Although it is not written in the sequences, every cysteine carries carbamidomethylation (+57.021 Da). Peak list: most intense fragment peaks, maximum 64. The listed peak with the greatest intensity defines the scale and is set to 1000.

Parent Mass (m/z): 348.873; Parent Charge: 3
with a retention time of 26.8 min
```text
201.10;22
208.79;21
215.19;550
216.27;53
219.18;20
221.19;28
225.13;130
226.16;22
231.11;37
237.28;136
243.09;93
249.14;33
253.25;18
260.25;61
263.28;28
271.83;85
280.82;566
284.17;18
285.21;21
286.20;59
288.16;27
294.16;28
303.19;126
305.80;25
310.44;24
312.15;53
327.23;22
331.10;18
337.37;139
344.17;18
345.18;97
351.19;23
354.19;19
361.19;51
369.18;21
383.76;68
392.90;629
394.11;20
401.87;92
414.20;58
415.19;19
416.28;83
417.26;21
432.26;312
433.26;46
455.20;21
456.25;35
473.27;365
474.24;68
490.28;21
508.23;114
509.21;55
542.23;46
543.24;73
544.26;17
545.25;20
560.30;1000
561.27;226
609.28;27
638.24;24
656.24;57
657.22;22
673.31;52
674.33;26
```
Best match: EIEISGIRK [99%]
Mods: none; Molecular formula: C45H81N13O15; Theoretical neutral mass: 1043.5975 Da; Share of listed intensity explained: 61%; Cleavages seen: 6 of 8; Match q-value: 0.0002; Protein's organism: Bacillus subtilis; Neutral mass: 1043.597 Da
Labelled peaks: a2 = 215.19, b2-H2O or y6 3+ = 225.13, y4 2+ = 237.28, b2 = 243.09, y5-H2O 2+ = 271.83, y5 2+ = 280.82, y2-H2O = 285.21, y2-NH3 = 286.20, y2 = 303.19, y6 2+ = 337.37, y7 2+ = 401.87, y3 = 416.28, y3 isotope = 417.26, y4 = 473.27, y4 isotope = 474.24, y5 = 560.30, y5 isotope = 561.27, y6 = 673.31, y6 isotope = 674.33

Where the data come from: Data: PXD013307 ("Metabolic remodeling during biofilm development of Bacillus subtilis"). Sample: Bacillus subtilis subsp. subtilis NCIB 3610 = ATCC 6051 = DSM 10. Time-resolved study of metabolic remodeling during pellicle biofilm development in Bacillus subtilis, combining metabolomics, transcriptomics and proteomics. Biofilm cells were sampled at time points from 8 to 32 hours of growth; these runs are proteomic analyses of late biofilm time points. Enzymatic digestion was performed using trypsin. Fragmentation by HCD. Fragments were measured at unit resolution, so match them within 0.5 m/z.